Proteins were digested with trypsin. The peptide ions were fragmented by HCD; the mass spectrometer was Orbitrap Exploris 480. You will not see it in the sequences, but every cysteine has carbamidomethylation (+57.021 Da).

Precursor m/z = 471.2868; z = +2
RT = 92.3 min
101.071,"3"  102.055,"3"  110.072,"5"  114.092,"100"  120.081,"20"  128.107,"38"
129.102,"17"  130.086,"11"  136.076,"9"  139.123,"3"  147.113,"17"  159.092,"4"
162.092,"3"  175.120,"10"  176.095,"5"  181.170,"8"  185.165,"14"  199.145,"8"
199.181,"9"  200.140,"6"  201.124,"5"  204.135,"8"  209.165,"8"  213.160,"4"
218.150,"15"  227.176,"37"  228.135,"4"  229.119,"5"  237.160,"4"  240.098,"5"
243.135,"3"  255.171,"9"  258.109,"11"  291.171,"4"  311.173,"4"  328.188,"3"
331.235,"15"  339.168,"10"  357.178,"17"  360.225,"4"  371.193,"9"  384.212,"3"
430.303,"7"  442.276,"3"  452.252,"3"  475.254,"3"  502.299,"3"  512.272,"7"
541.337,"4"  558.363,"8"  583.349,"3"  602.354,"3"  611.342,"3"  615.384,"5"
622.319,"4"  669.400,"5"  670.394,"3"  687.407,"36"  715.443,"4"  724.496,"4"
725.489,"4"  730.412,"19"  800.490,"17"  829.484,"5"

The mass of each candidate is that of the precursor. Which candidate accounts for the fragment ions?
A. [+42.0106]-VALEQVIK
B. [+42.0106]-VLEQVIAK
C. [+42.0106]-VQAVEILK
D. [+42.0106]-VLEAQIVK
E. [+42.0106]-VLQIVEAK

Option: B; peptide: [+42.0106]-VLEQVIAK. Matched b and y ion counts: 2 for A, 11 for B, 2 for C, 6 for D and 5 for E.

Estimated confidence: very likely, 85%
Labelled peaks:
101.071  Imm-Q
102.055  Imm-E
114.092  a(1)
129.102  y(1)-H2O
130.086  y(1)-NH3
147.113  y(1)
185.165  int VI-CO
200.140  y(2)-H2O
201.124  y(2)-NH3
213.160  int VI
218.150  y(2)
227.176  a(2)
228.135  int QV
237.160  b(2)-H2O
240.098  int EQ-H2O
243.135  int LE
255.171  b(2)
258.109  int EQ
331.235  y(3)
339.168  int EQV-H2O
357.178  int EQV
371.193  int LEQ
384.212  b(3)
430.303  y(4)
512.272  b(4)
541.337  y(5)-NH3
558.363  y(5)
583.349  a(5)
611.342  b(5)
669.400  y(6)-H2O
687.407  y(6)
800.490  y(7)